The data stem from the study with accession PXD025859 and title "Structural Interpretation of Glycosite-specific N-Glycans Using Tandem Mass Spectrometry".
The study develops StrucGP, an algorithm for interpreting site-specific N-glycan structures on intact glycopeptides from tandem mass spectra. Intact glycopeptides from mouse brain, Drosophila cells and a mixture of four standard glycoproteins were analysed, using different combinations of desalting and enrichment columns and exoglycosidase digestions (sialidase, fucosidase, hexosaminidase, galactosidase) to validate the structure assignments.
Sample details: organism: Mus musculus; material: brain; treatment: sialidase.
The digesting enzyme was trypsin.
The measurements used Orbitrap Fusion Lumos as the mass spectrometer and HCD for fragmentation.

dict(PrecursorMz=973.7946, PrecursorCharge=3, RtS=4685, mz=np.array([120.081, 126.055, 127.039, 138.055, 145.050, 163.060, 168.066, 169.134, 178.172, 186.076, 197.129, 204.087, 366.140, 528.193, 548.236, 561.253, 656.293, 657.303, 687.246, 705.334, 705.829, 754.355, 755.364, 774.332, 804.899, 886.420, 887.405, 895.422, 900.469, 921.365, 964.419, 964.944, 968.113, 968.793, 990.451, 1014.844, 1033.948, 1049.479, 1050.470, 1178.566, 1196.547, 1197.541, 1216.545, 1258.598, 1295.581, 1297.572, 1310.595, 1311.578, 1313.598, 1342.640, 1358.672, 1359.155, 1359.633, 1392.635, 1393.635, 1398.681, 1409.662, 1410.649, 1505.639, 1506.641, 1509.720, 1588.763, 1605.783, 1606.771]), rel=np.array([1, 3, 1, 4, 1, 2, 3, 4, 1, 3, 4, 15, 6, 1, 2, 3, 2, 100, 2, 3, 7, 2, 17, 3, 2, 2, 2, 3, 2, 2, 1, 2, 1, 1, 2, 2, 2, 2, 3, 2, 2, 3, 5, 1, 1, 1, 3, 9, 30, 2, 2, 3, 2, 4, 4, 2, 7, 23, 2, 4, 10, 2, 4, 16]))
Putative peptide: LLSQEEGEYFN(deam)VPVPPEGSEGNEELR (confidence 0.45); LLSQ(deam)EEGEYFNVPVPPEGSEGNEELR (confidence 0.40)
Observed mass: 2918.362 Da
Annotated peaks under the best match: imm F at 120.081 | int(VP-CO) at 169.134 | int(VP) at 197.129 | y12^2 at 657.303 | y14^2 at 755.364 | y15^2 at 804.899 | b8 at 886.420 | prec-NH3^3 at 968.113 | y9 at 990.451 | b9 at 1049.479 | b10 at 1196.547 | y11 at 1216.545 | y12-H2O at 1295.581 | b11 at 1311.578 | y12 at 1313.598 | b12-H2O at 1392.635 | b12-H2O+i at 1393.635 | b12 at 1410.649 | y14 at 1509.720 | b14-H2O at 1588.763 | b14 at 1606.771